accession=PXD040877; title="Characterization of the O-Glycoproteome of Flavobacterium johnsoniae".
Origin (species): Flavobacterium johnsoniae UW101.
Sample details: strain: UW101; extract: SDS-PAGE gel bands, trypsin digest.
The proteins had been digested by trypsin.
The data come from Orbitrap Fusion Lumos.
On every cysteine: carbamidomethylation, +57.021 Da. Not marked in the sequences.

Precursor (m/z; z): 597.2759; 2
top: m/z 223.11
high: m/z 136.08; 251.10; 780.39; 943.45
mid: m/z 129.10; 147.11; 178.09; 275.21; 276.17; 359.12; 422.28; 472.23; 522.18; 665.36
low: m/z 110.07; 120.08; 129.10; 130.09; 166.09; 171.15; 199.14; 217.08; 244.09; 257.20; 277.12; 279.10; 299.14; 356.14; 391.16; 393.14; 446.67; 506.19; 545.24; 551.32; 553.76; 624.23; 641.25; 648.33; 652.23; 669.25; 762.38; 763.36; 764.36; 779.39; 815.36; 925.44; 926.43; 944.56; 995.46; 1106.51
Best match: SYYDNEFKK
Certainty: near certain, 99%
Formula: C55H76N12O18
Theoretical neutral mass: 1192.5401 Da
Intensity explained: 89%
Cleavages seen: 8 of 8
From protein: Alkyl hydroperoxide reductase/ Thiol specific antioxidant/ Mal allergen (Fjoh_2011, A5FIC8)
Position in protein: 124-132
Residues whose order the peaks leave open: none
Assignments: 223.11 = a2, 943.45 = y7, 136.08 = immonium Y, 780.39 = y6, 251.10 = b2, 129.10 = y1-H2O, 665.36 = y5, 275.21 = y2, 422.28 = y3, 472.23 = y7++, 522.18 = int. YDNE, 359.12 = int. DNE, 276.17 = int. FK, 147.11 = y1, 553.76 = y8++, 926.43 = y7-NH3, 120.08 = immonium F, 130.09 = y1-NH3, 925.44 = y7-H2O, 279.10 = int. YD, 244.09 = int. NE, 277.12 = int. EF, 391.16 = int. NEF, 393.14 = int. YDN, 763.36 = y6-NH3, 506.19 = int. DNEF, 762.38 = y6-H2O, 257.20 = y2-H2O, 1106.51 = y8, 648.33 = y5-NH3, 545.24 = y8-NH3++, 551.32 = y4